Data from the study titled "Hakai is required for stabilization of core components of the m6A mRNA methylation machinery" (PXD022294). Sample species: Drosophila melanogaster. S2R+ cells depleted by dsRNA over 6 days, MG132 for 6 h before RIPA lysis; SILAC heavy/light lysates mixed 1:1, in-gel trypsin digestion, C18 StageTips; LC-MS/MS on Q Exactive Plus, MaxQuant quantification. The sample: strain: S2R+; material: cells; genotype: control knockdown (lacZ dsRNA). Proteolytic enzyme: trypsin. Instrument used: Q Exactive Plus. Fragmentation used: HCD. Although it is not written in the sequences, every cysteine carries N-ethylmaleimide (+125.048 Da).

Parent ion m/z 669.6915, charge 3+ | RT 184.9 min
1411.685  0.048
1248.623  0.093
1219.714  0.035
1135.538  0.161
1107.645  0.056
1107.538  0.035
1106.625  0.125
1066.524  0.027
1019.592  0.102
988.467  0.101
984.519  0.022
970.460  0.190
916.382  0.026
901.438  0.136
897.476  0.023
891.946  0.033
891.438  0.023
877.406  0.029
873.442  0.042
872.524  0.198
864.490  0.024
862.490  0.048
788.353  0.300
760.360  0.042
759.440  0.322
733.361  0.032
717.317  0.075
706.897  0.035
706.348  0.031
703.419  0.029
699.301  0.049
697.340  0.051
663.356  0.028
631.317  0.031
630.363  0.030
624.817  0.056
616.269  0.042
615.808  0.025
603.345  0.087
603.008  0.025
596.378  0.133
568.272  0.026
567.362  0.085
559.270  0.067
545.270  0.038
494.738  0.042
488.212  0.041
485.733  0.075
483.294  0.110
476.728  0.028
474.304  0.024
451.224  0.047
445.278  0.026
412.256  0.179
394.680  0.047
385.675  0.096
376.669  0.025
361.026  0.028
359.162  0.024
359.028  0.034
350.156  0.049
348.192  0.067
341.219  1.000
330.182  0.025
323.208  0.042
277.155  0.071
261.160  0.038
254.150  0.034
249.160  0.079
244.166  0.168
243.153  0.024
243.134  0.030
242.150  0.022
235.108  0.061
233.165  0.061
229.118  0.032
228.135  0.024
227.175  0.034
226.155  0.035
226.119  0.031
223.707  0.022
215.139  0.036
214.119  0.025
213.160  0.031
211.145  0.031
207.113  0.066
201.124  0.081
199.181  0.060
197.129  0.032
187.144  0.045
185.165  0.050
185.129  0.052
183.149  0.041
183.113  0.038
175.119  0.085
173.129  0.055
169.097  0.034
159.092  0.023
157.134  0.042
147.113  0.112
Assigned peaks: y1 147.113; y2 244.166; y3 341.219; y4 412.256; y5 483.294; y5^2 242.150; y6 596.378; y7 759.440; y8 872.524; y9 1019.592; y10 1106.625; y11 1219.714; b4 488.212; b5 616.269; b6 717.317; b6^2 359.162; b7 788.353; b7^2 394.680; b8 901.438; b8^2 451.224; b9 988.467; b9^2 494.738; b10 1135.538; b10^2 568.272; b11 1248.623; b11^2 624.817; b12 1411.685; b12^2 706.348; y2-18 226.155; y3-18 323.208; b6-18 699.301; b6-18^2 350.156; b7-18^2 385.675; b9-18 970.460; b9-18^2 485.733; b10-18^2 559.270; b11-18^2 615.808; b12-18^2 697.340; b16-18^2 873.442; a7 760.360; a10 1107.538; internal-AL-28 157.134; internal-AP 169.097; internal-LS-28 173.129; internal-LS-18 183.113; internal-AL 185.129; internal-LS 201.124; internal-SF-28 207.113; internal-FI-28 233.165; internal-SF 235.108; internal-IY-28 249.160; internal-FI 261.160; internal-IY 277.155; internal-LSF-18 330.182; internal-LSF 348.192
Likeliest peptide: ERSDQTALSFIYLAAPPK (98%)
Theoretical neutral mass: 2006.0473 Da | Precursor error: +2.7 ppm | Bonds covered: 14 of 17 | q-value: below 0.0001 | Source protein: Solute carrier family 12 member 9 (Dmel\CG10413, Q9VJ75) | Species: Drosophila melanogaster | Order taken from the database: E1-D4